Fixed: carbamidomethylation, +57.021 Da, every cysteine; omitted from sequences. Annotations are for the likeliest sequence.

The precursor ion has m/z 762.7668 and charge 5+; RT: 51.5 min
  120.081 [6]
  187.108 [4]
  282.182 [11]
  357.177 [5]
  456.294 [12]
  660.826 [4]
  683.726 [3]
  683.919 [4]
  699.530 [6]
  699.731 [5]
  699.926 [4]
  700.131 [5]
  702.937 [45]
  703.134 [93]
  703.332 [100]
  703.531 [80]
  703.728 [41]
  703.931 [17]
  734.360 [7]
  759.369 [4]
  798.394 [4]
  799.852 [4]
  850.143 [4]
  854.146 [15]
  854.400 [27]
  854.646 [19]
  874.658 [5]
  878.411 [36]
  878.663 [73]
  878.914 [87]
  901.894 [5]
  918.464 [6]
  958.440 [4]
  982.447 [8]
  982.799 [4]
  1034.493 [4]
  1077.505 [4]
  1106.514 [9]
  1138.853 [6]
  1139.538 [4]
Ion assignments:
120.081	immonium F
187.108	b2
282.182	b3-H2O
660.826	y10 2+
734.360	y11 2+
759.369	precursor-NH3 5+
798.394	y12 2+
Suggested sequence: VSLPPSEGTDEEEERELFGLQFMHTYIQESRR [60%]
Precursor neutral mass: 3808.798 Da

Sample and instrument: Biological source: Homo sapiens. Proteins were proteolysed with trypsin. Fragmentation | HCD.